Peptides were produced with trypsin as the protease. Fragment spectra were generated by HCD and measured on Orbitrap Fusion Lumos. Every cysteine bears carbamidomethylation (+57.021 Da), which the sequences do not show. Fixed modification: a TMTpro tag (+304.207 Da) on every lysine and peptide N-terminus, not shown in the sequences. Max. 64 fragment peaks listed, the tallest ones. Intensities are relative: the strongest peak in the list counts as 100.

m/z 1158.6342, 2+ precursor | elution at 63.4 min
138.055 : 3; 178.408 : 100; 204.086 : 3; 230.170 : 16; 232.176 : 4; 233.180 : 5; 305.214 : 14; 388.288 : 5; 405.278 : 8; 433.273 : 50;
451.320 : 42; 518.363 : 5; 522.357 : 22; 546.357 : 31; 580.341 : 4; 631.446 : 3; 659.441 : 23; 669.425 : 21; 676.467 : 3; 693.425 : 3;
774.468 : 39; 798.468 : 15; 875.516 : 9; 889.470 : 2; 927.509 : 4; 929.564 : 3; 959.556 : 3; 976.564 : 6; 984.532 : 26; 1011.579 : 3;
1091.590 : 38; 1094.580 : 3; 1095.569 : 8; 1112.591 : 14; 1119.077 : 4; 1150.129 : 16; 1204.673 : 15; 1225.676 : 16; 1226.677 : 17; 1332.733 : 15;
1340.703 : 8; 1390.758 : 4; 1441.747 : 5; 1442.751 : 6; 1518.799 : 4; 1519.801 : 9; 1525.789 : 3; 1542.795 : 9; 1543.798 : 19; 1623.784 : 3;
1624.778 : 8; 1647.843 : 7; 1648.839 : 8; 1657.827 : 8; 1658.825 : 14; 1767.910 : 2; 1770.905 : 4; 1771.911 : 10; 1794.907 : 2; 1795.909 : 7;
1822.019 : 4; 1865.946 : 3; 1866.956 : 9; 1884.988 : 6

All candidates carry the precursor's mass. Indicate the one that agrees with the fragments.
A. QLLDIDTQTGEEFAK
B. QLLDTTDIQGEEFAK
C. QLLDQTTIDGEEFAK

Option B.

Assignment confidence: confident, 99%
Assignments: cleaved tag = 305.214, a1 = 405.278, b1 = 433.273, y1 = 451.320, a2 = 518.363, y2 = 522.357, b2 = 546.357, a3 = 631.446, b3 = 659.441, y3 = 669.425, b4 = 774.468, y4 = 798.468, b5 = 875.516, y5 = 927.509, b6 = 976.564, y6 = 984.532, b7 = 1091.590, y7-H2O = 1094.580, y7-NH3 = 1095.569, y7 = 1112.591, p-NH3²⁺ = 1150.129, b8 = 1204.673, y8 = 1225.676, y8 iso1 = 1226.677, b9 = 1332.733, y9 = 1340.703, y10 = 1441.747, y10 iso1 = 1442.751, b11 = 1518.799, y11 = 1542.795, b12 = 1647.843, b12 iso1 = 1648.839, y12 = 1657.827, y12 iso1 = 1658.825, y13 = 1770.905, b13 = 1794.907, b14 = 1865.946, y14-NH3 = 1866.956